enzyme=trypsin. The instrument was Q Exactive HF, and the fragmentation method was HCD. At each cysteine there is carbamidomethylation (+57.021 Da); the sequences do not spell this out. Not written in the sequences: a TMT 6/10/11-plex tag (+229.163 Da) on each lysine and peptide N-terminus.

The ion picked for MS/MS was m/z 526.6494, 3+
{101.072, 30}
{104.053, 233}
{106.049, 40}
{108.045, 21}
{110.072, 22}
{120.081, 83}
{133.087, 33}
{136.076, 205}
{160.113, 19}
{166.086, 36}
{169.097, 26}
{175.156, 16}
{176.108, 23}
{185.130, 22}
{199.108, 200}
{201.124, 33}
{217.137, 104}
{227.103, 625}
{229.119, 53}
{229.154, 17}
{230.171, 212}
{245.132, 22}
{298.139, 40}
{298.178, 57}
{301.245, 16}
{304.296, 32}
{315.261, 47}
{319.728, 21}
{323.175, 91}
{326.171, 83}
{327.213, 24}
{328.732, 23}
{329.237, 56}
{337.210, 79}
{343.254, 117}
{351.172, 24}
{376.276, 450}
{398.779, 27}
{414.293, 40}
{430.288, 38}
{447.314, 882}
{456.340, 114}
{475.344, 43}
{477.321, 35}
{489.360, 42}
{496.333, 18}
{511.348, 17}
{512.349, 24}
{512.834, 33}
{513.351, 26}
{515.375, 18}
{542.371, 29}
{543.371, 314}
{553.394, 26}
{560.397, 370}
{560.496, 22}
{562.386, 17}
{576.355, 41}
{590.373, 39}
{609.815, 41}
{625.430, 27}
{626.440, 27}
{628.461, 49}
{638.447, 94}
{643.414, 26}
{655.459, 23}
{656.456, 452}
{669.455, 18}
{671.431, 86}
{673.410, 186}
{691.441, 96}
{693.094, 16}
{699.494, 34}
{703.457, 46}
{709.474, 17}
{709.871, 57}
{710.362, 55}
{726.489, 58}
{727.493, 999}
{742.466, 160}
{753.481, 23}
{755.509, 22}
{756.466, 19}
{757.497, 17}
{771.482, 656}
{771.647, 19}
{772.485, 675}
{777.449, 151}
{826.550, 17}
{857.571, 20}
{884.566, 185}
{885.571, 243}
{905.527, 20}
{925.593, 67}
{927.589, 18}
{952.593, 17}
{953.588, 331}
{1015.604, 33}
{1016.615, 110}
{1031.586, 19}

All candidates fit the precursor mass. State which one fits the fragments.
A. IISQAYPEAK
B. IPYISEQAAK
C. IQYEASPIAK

Answer: A, IISQAYPEAK.

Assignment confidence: very strong, 99%
Identified fragments: 376.276 is y1; 447.314 is y2; 576.355 is y3; 673.410 is y4; 337.210 is y4++; 343.254 is b1; 456.340 is b2; 543.371 is b3; 671.431 is b4; 742.466 is b5; 905.527 is b6; 430.288 is y2-NH3; 315.261 is a1; 515.375 is a3; 298.139 is PEA internal; 101.072 is imm Q; 136.076 is imm Y; 230.171 is tag ion